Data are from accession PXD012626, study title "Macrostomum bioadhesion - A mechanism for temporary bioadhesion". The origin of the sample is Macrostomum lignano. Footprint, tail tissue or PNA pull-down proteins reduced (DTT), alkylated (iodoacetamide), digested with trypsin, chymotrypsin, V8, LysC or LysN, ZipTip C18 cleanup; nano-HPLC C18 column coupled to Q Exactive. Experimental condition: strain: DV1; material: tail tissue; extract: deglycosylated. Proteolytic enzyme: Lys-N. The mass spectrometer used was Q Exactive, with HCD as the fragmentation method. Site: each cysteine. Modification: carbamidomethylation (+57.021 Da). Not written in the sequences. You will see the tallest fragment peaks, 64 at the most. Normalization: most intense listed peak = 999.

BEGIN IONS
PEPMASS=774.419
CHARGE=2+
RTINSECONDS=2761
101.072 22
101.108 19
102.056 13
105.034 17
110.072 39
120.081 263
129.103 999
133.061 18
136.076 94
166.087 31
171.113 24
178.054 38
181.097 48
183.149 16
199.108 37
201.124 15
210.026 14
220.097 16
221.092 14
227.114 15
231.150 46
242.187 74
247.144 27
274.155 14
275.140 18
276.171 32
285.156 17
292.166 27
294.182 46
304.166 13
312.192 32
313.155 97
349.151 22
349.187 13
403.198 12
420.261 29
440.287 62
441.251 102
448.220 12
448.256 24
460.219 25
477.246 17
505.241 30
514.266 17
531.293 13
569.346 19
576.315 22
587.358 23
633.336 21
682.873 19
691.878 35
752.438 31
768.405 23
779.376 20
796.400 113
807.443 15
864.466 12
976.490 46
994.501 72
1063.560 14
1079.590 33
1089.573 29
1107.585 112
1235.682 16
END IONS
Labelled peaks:
m/z 166.09: y1
m/z 313.16: y2
m/z 441.25: y3
m/z 752.44: y6
m/z 292.17: b2
m/z 349.19: b3
m/z 448.26: b4
m/z 576.32: b5
m/z 633.34: b6
m/z 796.40: b7
m/z 994.50: b9
m/z 1107.59: b10
m/z 1235.68: b11
m/z 691.88: b12(2+)
m/z 274.16: b2-H2O
m/z 275.14: b2-NH3
m/z 779.38: b7-NH3
m/z 976.49: b9-H2O
m/z 1089.57: b10-H2O
m/z 682.87: b12-H2O(2+)
m/z 101.11: a1
m/z 420.26: a4
m/z 768.41: a7
m/z 1079.59: a10
m/z 285.16: internal GVQ
m/z 294.18: internal PTI-H2O
m/z 312.19: internal PTI
m/z 349.15: internal QGY
m/z 440.29: internal PTIK
m/z 448.22: internal YGVQ
m/z 587.36: internal PTIKF
m/z 101.07: imm. Q
m/z 120.08: imm. F
m/z 136.08: imm. Y
ID: KYGVQGYPTIKFF
Confidence: almost certain, 99%
Lower-ranked matches: none close
Modified residues: none
Elemental formula: C77H110N16O18
Monoisotopic mass: 1546.8184 Da
Explained intensity: 48%
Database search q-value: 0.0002
Neutral mass: 1546.823 Da
Order taken from the database: K1-Y2, P8-T9